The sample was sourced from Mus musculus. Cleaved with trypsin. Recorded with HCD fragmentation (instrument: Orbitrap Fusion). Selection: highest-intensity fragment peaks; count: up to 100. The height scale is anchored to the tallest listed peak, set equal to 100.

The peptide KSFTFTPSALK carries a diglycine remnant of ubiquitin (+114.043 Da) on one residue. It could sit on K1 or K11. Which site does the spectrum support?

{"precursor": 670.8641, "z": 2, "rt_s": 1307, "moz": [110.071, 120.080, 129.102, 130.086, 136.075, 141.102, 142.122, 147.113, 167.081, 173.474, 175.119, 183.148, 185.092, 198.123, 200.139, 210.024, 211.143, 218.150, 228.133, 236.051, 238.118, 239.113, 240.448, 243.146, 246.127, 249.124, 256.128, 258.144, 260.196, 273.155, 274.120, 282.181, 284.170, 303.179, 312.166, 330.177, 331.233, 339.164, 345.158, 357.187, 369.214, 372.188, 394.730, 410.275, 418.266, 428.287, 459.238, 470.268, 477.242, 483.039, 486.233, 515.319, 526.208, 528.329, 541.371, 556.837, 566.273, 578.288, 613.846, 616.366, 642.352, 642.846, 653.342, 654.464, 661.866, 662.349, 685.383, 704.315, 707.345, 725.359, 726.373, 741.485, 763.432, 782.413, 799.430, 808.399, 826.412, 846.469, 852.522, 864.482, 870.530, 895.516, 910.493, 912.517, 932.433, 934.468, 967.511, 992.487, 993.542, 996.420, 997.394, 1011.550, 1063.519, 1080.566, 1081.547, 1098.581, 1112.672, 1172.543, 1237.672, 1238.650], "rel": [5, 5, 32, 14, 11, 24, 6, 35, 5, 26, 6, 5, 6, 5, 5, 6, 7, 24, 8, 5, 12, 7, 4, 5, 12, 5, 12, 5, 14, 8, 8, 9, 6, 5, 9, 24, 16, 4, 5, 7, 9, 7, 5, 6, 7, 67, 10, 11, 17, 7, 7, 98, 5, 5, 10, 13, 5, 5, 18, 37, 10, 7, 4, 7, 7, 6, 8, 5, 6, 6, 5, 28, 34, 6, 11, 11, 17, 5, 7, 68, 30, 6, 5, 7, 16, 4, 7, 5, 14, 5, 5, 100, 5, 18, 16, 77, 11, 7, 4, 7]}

The site is K1, that is, K(gg)SFTFTPSALK. What is seen for y5 at 515.319, y9 at 1011.550 and y10 at 1098.581 fits K1 and does not fit K11.

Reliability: 99%
Matched peaks: 120.080: imm(F), 129.102: y1-H2O, 130.086: y1-NH3, 147.113: y1, 167.081: internal-PS-H2O, 185.092: internal-PS, 238.118: internal-PSA-H2O, 249.124: internal-FT, 256.128: internal-PSA, 260.196: y2, 312.166: b2-H2O, 330.177: b2, 331.233: y3, 369.214: internal-PSAL, 418.266: y4, 459.238: b3-H2O, 477.242: b3, 515.319: y5, 578.288: b4, 616.366: y6, 662.349: precursor-NH3²⁺, 707.345: b5-H2O, 725.359: b5, 763.432: y7, 808.399: b6-H2O, 826.412: b6, 846.469: y8-H2O, 864.482: y8, 992.487: b8-H2O, 993.542: y9-H2O, 1011.550: y9, 1063.519: b9-H2O, 1080.566: y10-H2O, 1098.581: y10